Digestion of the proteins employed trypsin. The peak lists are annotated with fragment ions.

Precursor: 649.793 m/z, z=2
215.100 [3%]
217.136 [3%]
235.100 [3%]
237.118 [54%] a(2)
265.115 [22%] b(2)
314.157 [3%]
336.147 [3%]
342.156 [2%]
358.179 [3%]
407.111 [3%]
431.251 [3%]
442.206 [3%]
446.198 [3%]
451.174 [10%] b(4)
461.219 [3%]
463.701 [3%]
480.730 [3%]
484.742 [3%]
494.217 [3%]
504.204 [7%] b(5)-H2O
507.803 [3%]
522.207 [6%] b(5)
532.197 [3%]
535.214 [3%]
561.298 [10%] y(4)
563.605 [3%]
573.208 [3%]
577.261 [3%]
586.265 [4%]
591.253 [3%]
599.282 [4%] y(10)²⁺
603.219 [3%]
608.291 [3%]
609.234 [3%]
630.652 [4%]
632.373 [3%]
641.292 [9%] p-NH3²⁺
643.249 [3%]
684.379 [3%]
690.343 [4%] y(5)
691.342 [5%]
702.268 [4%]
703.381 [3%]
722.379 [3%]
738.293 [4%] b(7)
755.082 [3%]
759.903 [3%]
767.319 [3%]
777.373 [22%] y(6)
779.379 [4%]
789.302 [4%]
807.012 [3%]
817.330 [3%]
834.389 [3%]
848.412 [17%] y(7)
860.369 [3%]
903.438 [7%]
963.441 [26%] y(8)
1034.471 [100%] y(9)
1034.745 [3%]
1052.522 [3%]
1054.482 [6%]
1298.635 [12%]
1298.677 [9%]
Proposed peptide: TYADASEWEVK (near certain)
Modifications: none; Chemical formula: C58H83N13O21; Monoisotopic mass: 1297.5826 Da; Share of listed intensity explained: 63%; Cleavages seen: 7 of 10; Precursor neutral mass: 1297.571 Da; Peptide ends: one end was not made by the enzyme; Residues whose order the peaks leave open: W8-K11